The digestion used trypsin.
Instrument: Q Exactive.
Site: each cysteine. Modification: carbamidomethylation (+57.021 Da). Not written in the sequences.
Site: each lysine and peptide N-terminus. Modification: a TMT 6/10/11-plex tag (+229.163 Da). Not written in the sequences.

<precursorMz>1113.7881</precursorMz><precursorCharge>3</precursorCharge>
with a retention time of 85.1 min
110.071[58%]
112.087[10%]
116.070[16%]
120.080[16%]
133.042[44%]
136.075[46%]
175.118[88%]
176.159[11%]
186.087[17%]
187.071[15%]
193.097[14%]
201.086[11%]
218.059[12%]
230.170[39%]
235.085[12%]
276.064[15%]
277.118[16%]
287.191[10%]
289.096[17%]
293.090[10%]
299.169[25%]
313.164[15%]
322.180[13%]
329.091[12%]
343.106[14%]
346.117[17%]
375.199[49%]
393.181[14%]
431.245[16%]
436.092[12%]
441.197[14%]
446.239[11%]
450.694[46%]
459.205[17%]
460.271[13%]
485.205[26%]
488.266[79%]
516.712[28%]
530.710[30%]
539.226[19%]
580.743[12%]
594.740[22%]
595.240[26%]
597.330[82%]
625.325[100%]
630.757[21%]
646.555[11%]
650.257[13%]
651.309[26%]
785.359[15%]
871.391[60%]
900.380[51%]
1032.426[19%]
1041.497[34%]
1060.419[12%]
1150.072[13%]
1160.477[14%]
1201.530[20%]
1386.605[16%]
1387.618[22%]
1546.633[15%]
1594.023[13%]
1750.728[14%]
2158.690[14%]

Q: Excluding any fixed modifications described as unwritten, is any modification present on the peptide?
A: No modifications to list.

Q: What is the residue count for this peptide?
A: 29 residues long.

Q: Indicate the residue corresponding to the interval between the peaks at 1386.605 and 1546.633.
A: For a gap of 160.028, the match is cysteine (C) with carbamidomethylation, with residue mass 160.031.

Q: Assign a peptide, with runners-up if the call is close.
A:
1. GGSGHCDCQAGYGGEACGQCGLGYFEAER (confident)

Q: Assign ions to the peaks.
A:
immonium H: 110.071
immonium R-17: 112.087
immonium F: 120.080
immonium C(cam): 133.042
immonium Y: 136.075
y1: 175.118
int. GQ: 186.087
int. GE: 187.071
int. EA: 201.086
int. CG: 218.059
cleaved tag: 230.170
int. CD: 276.064
int. FE: 277.118
b1: 287.191
int. CQ: 289.096
b5^2: 313.164
int. CGQ: 346.117
y3: 375.199
b6^2: 393.181
b3: 431.245
int. CDC: 436.092
b7^2: 450.694
a4: 460.271
b4: 488.266
b8^2: 530.710
b9^2: 594.740
b9^2 isotope: 595.240
a5: 597.330
b5: 625.325
b11-17^2: 650.257
y5: 651.309
b6: 785.359
y7: 871.391
b7: 900.380
y9: 1041.497
b8: 1060.419
y10: 1201.530
y12: 1386.605
y12 isotope: 1387.618
y13: 1546.633

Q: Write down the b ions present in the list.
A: b1, b3, b4, b5, b6, b7, b8 and b9.

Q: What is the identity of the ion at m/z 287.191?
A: The identity of the m/z 287.191 peak is b1: the first residue (G), charge 1+.

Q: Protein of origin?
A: Protein disulfide isomerase CRELD1 (CRELD1, Q96HD1), residues 176 to 204.

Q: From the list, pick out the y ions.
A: y1, y3, y5, y7, y9, y10, y12 and y13.